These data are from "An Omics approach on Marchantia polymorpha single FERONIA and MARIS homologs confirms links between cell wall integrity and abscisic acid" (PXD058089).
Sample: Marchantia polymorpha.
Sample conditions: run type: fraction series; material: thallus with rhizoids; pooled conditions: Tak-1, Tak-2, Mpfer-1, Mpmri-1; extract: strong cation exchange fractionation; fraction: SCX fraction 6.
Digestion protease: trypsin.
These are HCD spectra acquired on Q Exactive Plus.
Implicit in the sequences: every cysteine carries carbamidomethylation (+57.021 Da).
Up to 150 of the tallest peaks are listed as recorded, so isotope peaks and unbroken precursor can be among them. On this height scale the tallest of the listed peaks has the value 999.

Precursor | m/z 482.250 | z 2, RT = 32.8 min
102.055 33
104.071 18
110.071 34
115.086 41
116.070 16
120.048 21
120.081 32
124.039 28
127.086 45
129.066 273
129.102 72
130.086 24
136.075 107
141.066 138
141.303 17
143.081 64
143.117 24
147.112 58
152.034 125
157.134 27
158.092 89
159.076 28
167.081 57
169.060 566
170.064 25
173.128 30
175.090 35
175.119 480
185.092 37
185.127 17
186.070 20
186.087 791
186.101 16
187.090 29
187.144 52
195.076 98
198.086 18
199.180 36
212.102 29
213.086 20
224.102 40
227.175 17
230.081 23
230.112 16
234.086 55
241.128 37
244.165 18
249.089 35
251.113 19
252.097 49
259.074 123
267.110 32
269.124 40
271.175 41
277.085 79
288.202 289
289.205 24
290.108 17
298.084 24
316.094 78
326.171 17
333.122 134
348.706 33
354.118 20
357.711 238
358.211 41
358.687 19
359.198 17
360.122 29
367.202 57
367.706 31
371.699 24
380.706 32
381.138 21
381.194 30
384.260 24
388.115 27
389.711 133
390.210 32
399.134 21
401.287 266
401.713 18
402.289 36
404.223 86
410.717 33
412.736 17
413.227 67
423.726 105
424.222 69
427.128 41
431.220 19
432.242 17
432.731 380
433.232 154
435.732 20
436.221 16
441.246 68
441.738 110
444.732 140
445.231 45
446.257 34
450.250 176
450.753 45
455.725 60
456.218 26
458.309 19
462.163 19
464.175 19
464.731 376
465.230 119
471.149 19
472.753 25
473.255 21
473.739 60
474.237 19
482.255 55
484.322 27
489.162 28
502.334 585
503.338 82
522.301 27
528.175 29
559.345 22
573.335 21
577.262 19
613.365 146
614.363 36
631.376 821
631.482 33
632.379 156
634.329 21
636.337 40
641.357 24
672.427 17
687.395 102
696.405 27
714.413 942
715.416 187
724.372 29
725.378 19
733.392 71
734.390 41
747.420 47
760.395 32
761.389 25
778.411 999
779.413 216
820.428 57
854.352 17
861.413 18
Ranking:
  GQM[Oxidation]ETLLR (confidence 99%)
PTMs: oxidation on M3; Molecular formula: C39H70N12O14S; Matched intensity: 63%; Observed mass: 962.485 Da
Peak annotations: 102.06: imm E, 158.09: a2, 169.06: b2-NH3, 170.06: b2-NH3 isotope, 175.12: y1, 186.09: b2, 187.09: b2 isotope, 199.18: int LL-CO, 227.18: int LL, 249.09: int M[Oxidation]E-CO, 259.07: int M[Oxidation]E-H2O, 269.12: b3-CH4SO, 271.18: y2-NH3, 277.09: int M[Oxidation]E, 288.20: y2, 289.21: y2 isotope, 316.09: b3-NH3, 333.12: b3, 357.71: y6-CH4SO++, 358.21: y6-CH4SO++ isotope, 380.71: y6-H2O++, 381.19: y6-NH3++, 384.26: y3-NH3, 389.71: y6++, 390.21: y6++ isotope, 401.29: y3, 402.29: y3 isotope, 444.73: y7-H2O++, 445.23: y7-H2O++ isotope, 450.25: precursor-CH4SO++, 450.75: precursor-CH4SO++ isotope, 462.16: b4, 473.74: precursor-NH3++, 474.24: precursor-NH3++ isotope, 484.32: y4-H2O, 502.33: y4, 503.34: y4 isotope, 613.37: y5-H2O, 614.36: y5-H2O isotope, 631.38: y5, 632.38: y5 isotope, 714.41: y6-CH4SO, 715.42: y6-CH4SO isotope, 725.38: b7-CH4SO, 760.40: y6-H2O, 761.39: y6-NH3, 778.41: y6, 779.41: y6 isotope